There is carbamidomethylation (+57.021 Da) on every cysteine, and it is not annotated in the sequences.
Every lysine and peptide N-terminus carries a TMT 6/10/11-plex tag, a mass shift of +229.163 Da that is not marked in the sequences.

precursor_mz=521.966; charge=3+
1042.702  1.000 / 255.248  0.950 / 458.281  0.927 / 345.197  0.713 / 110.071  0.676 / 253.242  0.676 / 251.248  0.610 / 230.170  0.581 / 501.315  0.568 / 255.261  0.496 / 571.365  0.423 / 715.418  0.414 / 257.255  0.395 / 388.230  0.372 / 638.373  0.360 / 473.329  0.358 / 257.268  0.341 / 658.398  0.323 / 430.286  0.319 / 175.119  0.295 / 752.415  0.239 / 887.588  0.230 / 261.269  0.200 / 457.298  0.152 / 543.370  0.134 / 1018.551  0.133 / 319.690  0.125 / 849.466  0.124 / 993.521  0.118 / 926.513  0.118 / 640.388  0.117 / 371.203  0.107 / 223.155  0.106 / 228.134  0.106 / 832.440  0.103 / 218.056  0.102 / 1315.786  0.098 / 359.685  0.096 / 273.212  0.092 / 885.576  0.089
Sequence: DLLSGPNHINVR
Match confidence: 99%
Could also be: none close
Modifications: only the fixed ones
Chemical formula: C65[13C]4H115N20[15N]O20
Share of listed intensity explained: 54%
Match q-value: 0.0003
Protein: Phosphoglucomutase 1 (A0A3Q2CA10)
Residues: 209-220
Protein's organism: Cyprinodon variegatus
Order taken from the database: N10-V11
Explained peaks:
* 110.071 = immonium H
* 175.119 = y(1)
* 228.134 = internal IN
* 230.170 = whole tag
* 319.690 = y(5)^2
* 345.197 = b(1)
* 371.203 = y(3)-17
* 388.230 = y(3)
* 430.286 = a(2)
* 458.281 = b(2)
* 501.315 = y(4)
* 543.370 = a(3)
* 571.365 = b(3)
* 638.373 = y(5)
* 640.388 = b(4)-18
* 658.398 = b(4)
* 715.418 = b(5)
* 752.415 = y(6)
* 832.440 = y(7)-17
* 849.466 = y(7)
* 926.513 = b(7)
* 993.521 = y(9)

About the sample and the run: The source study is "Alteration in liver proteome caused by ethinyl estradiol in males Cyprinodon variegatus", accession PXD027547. The sample was sourced from Cyprinodon variegatus. The sample: run type: fraction series; material: liver; sex: male; TMT mix: 5 ethinyl estradiol 100 ng/L pools and 5 solvent control (DMSO) pools; time: 7 days exposure. The protein sample was treated with trypsin for digestion. Recorded on LTQ Orbitrap Elite.